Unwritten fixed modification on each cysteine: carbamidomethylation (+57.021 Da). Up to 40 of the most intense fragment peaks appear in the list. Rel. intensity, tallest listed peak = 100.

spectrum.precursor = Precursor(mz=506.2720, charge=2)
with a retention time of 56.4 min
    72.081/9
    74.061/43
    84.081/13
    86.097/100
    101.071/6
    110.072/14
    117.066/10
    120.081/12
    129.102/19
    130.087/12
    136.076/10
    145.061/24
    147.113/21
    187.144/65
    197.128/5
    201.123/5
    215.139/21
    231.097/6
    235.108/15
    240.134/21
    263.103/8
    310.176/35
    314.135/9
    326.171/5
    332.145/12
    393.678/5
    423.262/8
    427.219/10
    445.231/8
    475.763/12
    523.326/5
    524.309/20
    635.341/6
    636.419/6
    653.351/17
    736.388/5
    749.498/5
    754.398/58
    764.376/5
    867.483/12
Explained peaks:
| m/z | ion |
|---|---|
| 86.097 | immonium L/I |
| 187.144 | int LT-CO |
| 754.398 | y6 |
| 74.061 | immonium T |
| 310.176 | y2 |
| 145.061 | b1 |
| 147.113 | y1 |
| 215.139 | int LT |
| 240.134 | b2-H2O |
| 524.309 | y4 |
| 129.102 | y1-H2O |
| 653.351 | y5 |
| 84.081 | immonium K-NH3 |
| 867.483 | y7 |
| 332.145 | int TET |
| 130.087 | y1-NH3 |
| 136.076 | immonium Y |
| 117.066 | a1 |
| 314.135 | int TET-H2O |
| 423.262 | y3 |
| 445.231 | int LTET |
| 635.341 | y5-H2O |
| 231.097 | int TE |
| 197.128 | int LT-H2O |
| 736.388 | y6-H2O |
Shortlist:
1) (carb)-TLTETIYK (confidence 0.99)
Molecular formula: C45H74N10O16
Calculated monoisotopic mass: 1010.5284 Da
Share of listed intensity explained: 82%
Order taken from the database: none

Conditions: The biological source of the sample is Homo sapiens. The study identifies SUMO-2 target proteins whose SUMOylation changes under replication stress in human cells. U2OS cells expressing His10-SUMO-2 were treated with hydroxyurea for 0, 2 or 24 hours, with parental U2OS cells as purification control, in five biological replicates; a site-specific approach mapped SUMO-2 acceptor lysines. Sample conditions: strain: U2OS; treatment: untreated; time: 0 h; extract: His10-SUMO-2 conjugate purification (denaturing). The proteins were cleaved with trypsin. Fragmentation = HCD.